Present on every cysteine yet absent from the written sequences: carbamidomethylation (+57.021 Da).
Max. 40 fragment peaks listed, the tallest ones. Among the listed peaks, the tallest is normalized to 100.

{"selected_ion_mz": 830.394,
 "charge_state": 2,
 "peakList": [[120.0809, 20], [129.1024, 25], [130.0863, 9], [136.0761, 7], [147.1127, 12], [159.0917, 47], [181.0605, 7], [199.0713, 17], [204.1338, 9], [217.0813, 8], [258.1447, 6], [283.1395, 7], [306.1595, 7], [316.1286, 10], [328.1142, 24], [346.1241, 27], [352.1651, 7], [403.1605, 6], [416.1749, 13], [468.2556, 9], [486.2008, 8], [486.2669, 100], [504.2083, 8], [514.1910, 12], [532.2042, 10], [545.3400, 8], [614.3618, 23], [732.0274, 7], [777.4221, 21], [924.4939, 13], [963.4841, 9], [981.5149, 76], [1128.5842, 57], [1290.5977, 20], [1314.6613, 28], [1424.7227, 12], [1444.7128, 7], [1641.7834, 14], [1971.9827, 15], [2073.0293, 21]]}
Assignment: ESEWFGFYKPGQGK (99%)
Calculated mass: 1658.7729 Da
Bond coverage: 10 of 13
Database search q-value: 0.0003
Order not fixed by the main ion series: E1-S2, P10-Q12
Assignments: 147.1127 is y1, 204.1338 is y2, 486.2669 is y5, 614.3618 is y6, 777.4221 is y7, 924.4939 is y8, 981.5149 is y9, 1128.5842 is y10, 1314.6613 is y11, 217.0813 is b2, 346.1241 is b3, 532.2042 is b4, 129.1024 is y1-H2O, 130.0863 is y1-NH3, 199.0713 is b2-H2O, 328.1142 is b3-H2O, 514.1910 is b4-H2O, 504.2083 is a4, 283.1395 is internal PGQ, 316.1286 is internal EW, 352.1651 is internal FGF, 403.1605 is internal SEW, 120.0809 is immonium F, 136.0761 is immonium Y, 159.0917 is immonium W

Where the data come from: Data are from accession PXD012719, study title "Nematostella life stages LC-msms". Sample source (organism): Nematostella vectensis. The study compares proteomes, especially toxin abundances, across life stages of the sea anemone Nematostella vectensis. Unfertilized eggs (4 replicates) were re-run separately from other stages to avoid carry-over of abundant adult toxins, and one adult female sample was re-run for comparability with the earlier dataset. Cleavage enzyme: trypsin. For these measurements the instrument was Q Exactive. Fragments with a clear isotope pattern were recalculated as singly charged ions.